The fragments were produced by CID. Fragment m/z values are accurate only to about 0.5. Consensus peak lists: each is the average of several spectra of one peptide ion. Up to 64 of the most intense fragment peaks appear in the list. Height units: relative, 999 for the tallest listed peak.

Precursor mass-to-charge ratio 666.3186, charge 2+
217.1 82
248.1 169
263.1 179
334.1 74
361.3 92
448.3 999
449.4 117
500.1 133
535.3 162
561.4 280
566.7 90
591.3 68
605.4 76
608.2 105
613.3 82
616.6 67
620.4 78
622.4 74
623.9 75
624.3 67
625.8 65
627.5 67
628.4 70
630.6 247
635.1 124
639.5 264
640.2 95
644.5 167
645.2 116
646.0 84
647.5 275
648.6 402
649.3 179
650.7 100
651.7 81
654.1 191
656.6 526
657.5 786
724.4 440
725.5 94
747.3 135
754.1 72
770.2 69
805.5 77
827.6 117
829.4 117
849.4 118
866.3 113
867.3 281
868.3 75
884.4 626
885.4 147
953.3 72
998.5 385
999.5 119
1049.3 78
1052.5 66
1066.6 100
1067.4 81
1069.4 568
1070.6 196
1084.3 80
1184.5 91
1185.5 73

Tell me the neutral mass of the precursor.
Take the m/z, subtract 1.00728, multiply what remains by 2, and you get 1330.623 Da.

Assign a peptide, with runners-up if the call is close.
* FDANC(cam)YISITK - 99%

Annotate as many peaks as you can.
248.1 [y2] | 263.1 [b2] | 334.1 [b3] | 361.3 [y3] | 448.3 [y4] | 449.4 [y4 M+1] | 535.3 [y9²⁺] | 561.4 [y5] | 591.3 [b5-NH3] | 608.2 [b5] | 657.5 [parent-H2O²⁺] | 724.4 [y6] | 725.5 [y6 M+1] | 866.3 [b7-H2O] | 867.3 [b7-NH3] | 868.3 [b7-NH3 M+1] | 884.4 [y7 or b7] | 953.3 [b8-H2O] | 998.5 [y8] | 999.5 [y8 M+1] | 1052.5 [y9-NH3] | 1069.4 [y9] | 1070.6 [y9 M+1] | 1184.5 [y10] | 1185.5 [b10]

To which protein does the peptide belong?
Homoserine O-acetyltransferase (met6, O60062), residues 358 to 368.